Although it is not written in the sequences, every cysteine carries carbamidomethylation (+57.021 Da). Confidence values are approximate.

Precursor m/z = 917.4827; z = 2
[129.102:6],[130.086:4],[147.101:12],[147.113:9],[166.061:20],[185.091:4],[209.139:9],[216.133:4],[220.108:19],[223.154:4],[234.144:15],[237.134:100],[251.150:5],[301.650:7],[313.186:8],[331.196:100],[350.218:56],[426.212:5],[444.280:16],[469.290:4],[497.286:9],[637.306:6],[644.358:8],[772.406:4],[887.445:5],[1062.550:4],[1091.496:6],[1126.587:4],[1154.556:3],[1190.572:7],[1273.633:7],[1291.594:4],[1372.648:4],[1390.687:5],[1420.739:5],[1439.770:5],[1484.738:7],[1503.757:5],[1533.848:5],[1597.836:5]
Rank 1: VHIFFQDGM[Oxidation]VTVIPSK - high, 99%
Modifications: oxidation on M9
Error: +0.7 ppm
Protein: Mucin-2 (Fcgbpl1, E9PVG8)
Observed mass: 1832.951 Da
Order not shown by the fragments: V1-H2, G8-M9
Peak labels:
ion	m/z
y1	147.113
y2	234.144
y3	331.196
y4	444.280
y10	1062.550
y13	1484.738
y14	1597.836
b2	237.134
b3	350.218
b4	497.286
b5	644.358
b6	772.406
b7	887.445
b9	1091.496
b10	1190.572
b11	1291.594
b12	1390.687
b13	1503.757
y1-18	129.102
y1-17	130.086
y2-18	216.133
y3-18	313.186
y13-64	1420.739
b11-18(2+)	637.306
b13-64	1439.770
a2	209.139
a4	469.290
int(PS)	185.091
int(HI-28)	223.154
int(HI)	251.150

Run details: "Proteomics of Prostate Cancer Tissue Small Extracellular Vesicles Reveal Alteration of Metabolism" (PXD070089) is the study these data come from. Sample from Mus musculus. Experimental condition: material: prostate tissue small extracellular vesicles; extract: ultracentrifugation with iodixanol density cushion. The proteins had been digested by trypsin. Fragmentation: HCD; instrument: Q Exactive HF.